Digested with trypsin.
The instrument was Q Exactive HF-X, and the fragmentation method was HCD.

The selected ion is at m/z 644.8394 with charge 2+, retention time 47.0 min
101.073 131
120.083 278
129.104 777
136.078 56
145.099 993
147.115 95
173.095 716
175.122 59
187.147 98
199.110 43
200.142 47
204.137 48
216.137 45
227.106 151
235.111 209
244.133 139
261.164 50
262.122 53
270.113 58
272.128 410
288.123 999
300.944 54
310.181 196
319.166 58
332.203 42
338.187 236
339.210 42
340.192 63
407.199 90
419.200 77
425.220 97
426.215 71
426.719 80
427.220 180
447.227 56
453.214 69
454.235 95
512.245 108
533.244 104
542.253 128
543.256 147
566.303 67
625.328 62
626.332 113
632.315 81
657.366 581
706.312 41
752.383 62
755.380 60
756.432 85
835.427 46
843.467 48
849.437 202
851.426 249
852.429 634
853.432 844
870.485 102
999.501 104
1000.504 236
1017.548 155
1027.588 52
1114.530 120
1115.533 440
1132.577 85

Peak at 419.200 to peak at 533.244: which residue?
The residue matching the gap of 114.044 is asparagine (N), residue mass 114.043.

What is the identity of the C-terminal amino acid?
Lysine (K)

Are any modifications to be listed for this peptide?
Yes. To be listed: carbamidomethylation on the N-terminus.

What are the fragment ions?
y1+ +K at 147.12 | y2+ +G at 204.14 | y3+ +D at 319.17 | y4+ +Q at 447.23 | y6+ +PL at 657.37 | y7+ +V at 756.43 | y8+ +N at 870.49 | y9+ +F at 1017.55 | y10+ +D at 1132.58 | b2+ +(cam)-VD at 272.13 | b3+ +F at 419.20 | b4+ +N at 533.24 | b5+ +V at 632.32 | a1+ at 129.10 | a2+ at 244.13 | int. FN at 262.12 | int. PLQ at 339.21 | int. PLQD at 454.24 | immonium Q at 101.07 | immonium F at 120.08

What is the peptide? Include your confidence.
1. (cam)-VDFNVPLQDGK: 0.85
2. other: 0.15

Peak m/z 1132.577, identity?
m/z 1132.577 = y10+; the last 10 residues (DFNVPLQDGK), charge 1+.

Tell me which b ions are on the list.
b2, b3, b4 and b5.